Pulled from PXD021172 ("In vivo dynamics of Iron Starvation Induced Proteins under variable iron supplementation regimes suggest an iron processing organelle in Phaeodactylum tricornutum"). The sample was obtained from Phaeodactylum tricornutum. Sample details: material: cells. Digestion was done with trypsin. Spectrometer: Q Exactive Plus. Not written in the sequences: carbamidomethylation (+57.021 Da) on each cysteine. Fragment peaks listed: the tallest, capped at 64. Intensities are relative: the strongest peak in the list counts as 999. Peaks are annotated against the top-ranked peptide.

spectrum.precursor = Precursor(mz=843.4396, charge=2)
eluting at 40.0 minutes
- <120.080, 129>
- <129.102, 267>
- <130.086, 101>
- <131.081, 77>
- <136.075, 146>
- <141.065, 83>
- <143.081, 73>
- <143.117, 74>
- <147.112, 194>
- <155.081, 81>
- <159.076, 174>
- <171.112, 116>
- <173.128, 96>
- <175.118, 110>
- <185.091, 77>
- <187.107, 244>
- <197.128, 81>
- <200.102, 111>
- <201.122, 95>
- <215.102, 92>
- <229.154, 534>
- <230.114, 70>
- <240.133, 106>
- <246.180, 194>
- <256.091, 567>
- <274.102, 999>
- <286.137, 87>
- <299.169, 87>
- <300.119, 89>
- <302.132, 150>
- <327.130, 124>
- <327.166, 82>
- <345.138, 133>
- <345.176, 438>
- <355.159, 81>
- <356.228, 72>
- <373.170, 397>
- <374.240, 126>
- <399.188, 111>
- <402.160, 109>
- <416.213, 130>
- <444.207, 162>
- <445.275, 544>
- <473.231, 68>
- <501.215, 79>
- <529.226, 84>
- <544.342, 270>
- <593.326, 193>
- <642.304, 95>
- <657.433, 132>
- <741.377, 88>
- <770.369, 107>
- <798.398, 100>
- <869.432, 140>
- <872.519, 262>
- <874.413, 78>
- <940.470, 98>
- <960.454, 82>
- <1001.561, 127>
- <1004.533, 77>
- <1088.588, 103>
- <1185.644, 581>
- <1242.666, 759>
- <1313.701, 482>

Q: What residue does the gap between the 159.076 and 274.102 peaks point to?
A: The two peaks differ by 115.026; this matches aspartate (D), residue mass 115.027.

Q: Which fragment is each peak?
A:
147.112: y1
246.180: y2
374.240: y3
445.275: y4
544.342: y5
657.433: y6
872.519: y8
1001.561: y9
1088.588: y10
1185.644: y11
593.326: y11 2+
1242.666: y12
1313.701: y13
159.076: b2
274.102: b3
373.170: b4
444.207: b5
129.102: y1-H2O
130.086: y1-NH3
229.154: y2-NH3
356.228: y3-H2O
141.065: b2-H2O
256.091: b3-H2O
355.159: b4-H2O
131.081: a2
345.176: a4
416.213: a5
143.117: VA-CO internal
155.081: GP internal
171.112: VA internal
185.091: PS internal
187.107: DV-CO internal
200.102: AQ internal
215.102: DV internal
286.137: DVA internal
299.169: VAQ internal
302.132: SDV internal
327.130: ESQ-H2O internal
345.138: ESQ internal
529.226: PSESQ internal
642.304: PSESQL internal

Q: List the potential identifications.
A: ASDVAGPSESQLVAQVK (confidence 99%)

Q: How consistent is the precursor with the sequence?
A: theoretical_mz=843.4389; error=+0.9 ppm.

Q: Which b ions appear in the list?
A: b2, b3, b4 and b5.